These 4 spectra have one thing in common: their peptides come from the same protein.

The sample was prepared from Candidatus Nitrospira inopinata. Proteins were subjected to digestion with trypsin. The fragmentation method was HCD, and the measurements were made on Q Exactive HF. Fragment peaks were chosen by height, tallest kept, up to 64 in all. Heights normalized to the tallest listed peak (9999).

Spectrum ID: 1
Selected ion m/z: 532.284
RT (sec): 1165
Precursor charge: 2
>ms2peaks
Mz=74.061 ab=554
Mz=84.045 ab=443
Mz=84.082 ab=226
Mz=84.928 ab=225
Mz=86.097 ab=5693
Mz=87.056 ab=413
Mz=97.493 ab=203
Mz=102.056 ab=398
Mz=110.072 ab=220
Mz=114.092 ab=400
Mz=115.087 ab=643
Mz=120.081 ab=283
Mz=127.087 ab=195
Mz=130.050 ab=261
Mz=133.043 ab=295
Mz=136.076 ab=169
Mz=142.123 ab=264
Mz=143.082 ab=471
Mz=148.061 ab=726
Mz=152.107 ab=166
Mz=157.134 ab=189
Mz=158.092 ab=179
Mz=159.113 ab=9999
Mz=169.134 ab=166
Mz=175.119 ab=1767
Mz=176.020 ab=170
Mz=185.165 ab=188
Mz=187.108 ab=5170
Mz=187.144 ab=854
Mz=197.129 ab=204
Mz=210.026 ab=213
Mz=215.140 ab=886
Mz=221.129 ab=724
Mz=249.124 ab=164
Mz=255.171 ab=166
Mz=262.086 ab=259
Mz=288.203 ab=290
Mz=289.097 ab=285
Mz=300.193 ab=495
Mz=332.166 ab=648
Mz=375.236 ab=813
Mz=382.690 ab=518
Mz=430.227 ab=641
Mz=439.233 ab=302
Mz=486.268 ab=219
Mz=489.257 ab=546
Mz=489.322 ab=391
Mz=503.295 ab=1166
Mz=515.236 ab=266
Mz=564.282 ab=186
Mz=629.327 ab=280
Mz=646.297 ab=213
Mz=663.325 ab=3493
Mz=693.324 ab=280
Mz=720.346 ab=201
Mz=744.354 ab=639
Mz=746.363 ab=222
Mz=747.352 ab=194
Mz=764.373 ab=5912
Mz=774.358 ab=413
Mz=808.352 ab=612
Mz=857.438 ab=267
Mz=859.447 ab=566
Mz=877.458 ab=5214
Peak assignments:
175.119	y1 +R
288.203	y2 +I
375.236	y3 +S
503.295	y4 +Q
663.325	y5 +C(cam)
332.166	y5²⁺
764.373	y6 +T
382.690	y6²⁺
877.458	y7 +L
439.233	y7²⁺
187.108	b2 +SV
300.193	b3 +L
158.092	y1-NH3
486.268	y4-NH3
646.297	y5-NH3
746.363	y6-H2O
747.352	y6-NH3
859.447	y7-H2O
430.227	y7-H2O²⁺
159.113	a2
187.144	int(LT-CO)
197.129	int(LT-H2O)
215.140	int(LT)
262.086	int(TC(cam))
289.097	int(C(cam)Q)
74.061	imm. T
84.045	imm. Q-NH3
86.097	imm. L/I
133.043	imm. C(cam)
Possible identities:
* SVLTC(cam)QSIR [very strong]

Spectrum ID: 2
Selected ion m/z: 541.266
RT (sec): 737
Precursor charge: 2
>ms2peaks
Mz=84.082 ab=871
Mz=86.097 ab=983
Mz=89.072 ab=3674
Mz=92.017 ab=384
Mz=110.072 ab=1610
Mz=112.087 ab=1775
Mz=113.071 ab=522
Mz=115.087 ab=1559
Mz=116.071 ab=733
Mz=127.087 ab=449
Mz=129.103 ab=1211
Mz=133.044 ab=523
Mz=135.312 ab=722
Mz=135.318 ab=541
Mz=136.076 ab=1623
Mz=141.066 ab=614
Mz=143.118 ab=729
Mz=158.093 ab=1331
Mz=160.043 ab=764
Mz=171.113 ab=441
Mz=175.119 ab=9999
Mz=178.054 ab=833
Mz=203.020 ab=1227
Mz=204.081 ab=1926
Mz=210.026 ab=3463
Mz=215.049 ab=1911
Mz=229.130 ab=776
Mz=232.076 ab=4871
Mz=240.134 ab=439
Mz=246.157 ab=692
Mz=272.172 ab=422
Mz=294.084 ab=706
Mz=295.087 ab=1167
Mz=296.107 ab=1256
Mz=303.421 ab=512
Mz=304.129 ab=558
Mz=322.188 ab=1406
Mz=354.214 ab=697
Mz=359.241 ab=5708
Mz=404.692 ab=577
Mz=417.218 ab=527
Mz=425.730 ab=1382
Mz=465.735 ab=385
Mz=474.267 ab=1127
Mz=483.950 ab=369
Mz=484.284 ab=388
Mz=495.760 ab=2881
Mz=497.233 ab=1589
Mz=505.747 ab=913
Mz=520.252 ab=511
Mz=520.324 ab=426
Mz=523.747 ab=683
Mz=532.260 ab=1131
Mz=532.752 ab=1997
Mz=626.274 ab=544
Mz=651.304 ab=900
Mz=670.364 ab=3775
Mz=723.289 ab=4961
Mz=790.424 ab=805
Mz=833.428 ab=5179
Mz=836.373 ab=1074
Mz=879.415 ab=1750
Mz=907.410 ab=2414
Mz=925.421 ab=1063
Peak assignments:
175.119	y1 +R
246.157	y2 +A
359.241	y3 +L
474.267	y4 +D
425.730	y7²⁺ +YGR
505.747	y8²⁺ +C(cam)
232.076	b2 +AC(cam)
723.289	b6
836.373	b7 +L
907.410	b8 +A
158.093	y1-NH3
229.130	y2-NH3
670.364	y6-NH3
833.428	y7-NH3
417.218	y7-NH3²⁺
497.233	y8-NH3²⁺
204.081	a2
879.415	a8
532.260	parent-H2O²⁺
532.752	parent-NH3²⁺
86.097	imm. L/I
112.087	imm. R-NH3
133.044	imm. C(cam)
136.076	imm. Y
Possible identities:
* AC(cam)YGRDLAR [very strong]

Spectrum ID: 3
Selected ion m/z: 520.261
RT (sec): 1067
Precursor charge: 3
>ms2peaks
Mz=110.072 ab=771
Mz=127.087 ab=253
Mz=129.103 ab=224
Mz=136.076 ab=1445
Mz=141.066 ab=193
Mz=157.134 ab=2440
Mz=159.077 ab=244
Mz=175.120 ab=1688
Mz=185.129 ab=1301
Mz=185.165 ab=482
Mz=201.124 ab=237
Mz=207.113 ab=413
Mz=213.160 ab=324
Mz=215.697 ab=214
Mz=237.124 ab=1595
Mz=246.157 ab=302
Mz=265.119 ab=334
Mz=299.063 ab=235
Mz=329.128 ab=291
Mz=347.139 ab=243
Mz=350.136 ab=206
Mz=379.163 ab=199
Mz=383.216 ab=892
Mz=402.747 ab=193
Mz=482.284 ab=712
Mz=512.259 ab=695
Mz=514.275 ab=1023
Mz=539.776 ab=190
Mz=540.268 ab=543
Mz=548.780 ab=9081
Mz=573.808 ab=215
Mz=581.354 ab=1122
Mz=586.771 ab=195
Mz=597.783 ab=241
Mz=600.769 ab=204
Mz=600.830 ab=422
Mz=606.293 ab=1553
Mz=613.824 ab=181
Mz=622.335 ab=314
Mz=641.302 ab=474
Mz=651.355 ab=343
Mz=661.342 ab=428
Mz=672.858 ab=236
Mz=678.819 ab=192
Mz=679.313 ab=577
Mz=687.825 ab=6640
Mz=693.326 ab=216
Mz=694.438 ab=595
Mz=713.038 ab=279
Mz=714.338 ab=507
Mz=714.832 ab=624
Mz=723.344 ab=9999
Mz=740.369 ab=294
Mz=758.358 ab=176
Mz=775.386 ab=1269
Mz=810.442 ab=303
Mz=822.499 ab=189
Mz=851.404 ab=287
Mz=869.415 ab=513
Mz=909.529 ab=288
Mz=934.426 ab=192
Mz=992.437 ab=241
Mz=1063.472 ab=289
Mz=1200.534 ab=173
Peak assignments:
175.120	y1 +R
246.157	y2 +A
383.216	y3 +H
512.259	y4 +E
641.302	y5 +E
740.369	y6 +V
869.415	y7 +E
548.780	y9²⁺ +AR
606.293	y10²⁺ +D
687.825	y11²⁺ +Y
723.344	y12²⁺ +A
185.129	b2 +IA
851.404	y7-H2O
539.776	y9-H2O²⁺
540.268	y9-NH3²⁺
597.783	y10-NH3²⁺
678.819	y11-H2O²⁺
679.313	y11-NH3²⁺
714.338	y12-H2O²⁺
714.832	y12-NH3²⁺
157.134	a2
350.136	int(AYD)
110.072	imm. H
136.076	imm. Y
Possible identities:
* IAYDAREVEEHAR [very strong]

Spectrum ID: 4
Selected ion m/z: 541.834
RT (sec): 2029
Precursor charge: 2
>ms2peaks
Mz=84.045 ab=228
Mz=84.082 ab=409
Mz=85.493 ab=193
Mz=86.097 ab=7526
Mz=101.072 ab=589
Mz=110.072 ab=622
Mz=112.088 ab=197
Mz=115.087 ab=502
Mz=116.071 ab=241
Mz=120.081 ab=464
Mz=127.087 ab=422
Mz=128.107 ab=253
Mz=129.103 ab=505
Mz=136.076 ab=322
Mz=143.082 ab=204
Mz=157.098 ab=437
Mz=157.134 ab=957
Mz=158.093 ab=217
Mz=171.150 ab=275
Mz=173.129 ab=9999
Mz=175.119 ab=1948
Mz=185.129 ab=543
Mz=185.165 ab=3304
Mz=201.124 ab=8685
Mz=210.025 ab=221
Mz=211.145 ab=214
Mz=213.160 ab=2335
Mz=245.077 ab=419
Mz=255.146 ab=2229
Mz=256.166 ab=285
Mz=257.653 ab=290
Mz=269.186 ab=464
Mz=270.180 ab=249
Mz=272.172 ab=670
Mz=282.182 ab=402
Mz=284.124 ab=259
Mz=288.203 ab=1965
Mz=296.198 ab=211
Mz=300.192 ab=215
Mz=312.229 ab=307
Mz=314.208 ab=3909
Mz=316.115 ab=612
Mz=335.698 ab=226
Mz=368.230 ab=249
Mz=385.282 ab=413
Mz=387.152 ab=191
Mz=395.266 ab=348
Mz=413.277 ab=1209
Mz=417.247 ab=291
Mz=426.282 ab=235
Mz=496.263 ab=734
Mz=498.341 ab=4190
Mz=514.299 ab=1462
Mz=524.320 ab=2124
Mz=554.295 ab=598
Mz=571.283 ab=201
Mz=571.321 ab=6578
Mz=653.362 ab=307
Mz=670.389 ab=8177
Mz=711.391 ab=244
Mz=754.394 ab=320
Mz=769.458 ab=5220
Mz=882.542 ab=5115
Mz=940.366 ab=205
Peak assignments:
175.119	y1 +R
288.203	y2 +L
417.247	y3 +E
514.299	y4 +P
571.321	y5 +G
670.389	y6 +V
335.698	y6²⁺
769.458	y7 +V
882.542	y8 +I
201.124	b2 +TV
314.208	b3 +I
413.277	b4 +V
158.093	y1-NH3
554.295	y5-NH3
653.362	y6-NH3
296.198	b3-H2O
395.266	b4-H2O
173.129	a2
385.282	a4
129.103	int(VG-CO)
157.098	int(VG)
185.165	int(VI-CO)
213.160	int(VI)
256.166	int(VVG)
284.124	int(GPE)
312.229	int(VIV)
84.045	imm. E-H2O
86.097	imm. L/I
112.088	imm. R-NH3
Possible identities:
* TVIVVGPELR [very strong]

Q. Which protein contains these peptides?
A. DNA-directed RNA polymerase subunit beta' (rpoC, A0A0S4KU45).

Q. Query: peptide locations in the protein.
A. TVIVVGPELR (354-363), IAYDAREVEEHAR (536-548), SVLTCQSIR (866-874), ACYGRDLAR (879-887).

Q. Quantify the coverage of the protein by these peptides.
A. 41 out of 1395 residues (3%).